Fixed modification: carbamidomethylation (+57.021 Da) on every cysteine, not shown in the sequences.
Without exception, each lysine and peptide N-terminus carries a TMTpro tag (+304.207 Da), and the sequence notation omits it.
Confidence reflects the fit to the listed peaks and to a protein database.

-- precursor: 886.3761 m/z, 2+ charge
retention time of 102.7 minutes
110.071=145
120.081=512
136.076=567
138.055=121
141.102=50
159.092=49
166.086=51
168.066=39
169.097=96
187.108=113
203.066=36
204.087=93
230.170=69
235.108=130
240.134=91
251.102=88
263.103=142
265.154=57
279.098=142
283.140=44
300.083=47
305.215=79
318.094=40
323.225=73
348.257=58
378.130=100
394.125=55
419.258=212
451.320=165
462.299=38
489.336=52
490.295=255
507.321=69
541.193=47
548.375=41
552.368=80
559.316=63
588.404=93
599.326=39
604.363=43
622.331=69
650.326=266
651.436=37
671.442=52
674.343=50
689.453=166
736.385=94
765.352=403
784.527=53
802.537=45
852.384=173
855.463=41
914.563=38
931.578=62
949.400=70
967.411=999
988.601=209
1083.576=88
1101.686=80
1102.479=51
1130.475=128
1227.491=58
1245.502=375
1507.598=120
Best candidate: NACDSDYDFDVF (confident)
Modified residues: only the fixed ones
Formula: C71[13C]7H107N15[15N]2O28S
Precursor error: +0.5 ppm
Precursor neutral mass: 1770.738 Da
Specificity: one end was not made by the enzyme
Residues the ladder does not order: F9-D10
Peak annotations: 120.081 is imm(F), 136.076 is imm(Y), 166.086 is y1, 203.066 is int(DS), 235.108 is int(DF-28), 251.102 is int(DY-28), 263.103 is int(DF), 265.154 is y2, 279.098 is int(DY), 300.083 is int(DSD-18), 305.215 is whole tag, 318.094 is int(DSD), 378.130 is int(DFD), 394.125 is int(DYD), 419.258 is b1, 462.299 is a2, 490.295 is b2, 541.193 is int(DYDF), 622.331 is a3, 650.326 is b3, 765.352 is b4, 852.384 is b5, 949.400 is b6-18, 967.411 is b6, 1102.479 is a7, 1130.475 is b7, 1227.491 is b8-18, 1245.502 is b8, 1507.598 is b10

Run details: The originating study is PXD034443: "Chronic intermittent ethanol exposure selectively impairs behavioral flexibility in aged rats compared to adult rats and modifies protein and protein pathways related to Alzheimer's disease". The biological source of the sample is Rattus norvegicus. Recorded for this sample: material: hippocampus; time: young adult (8 weeks old at start); tmt mix: ethanol gavage and water gavage rats; fraction: 8. Digest: trypsin. For these measurements the instrument was Q Exactive HF.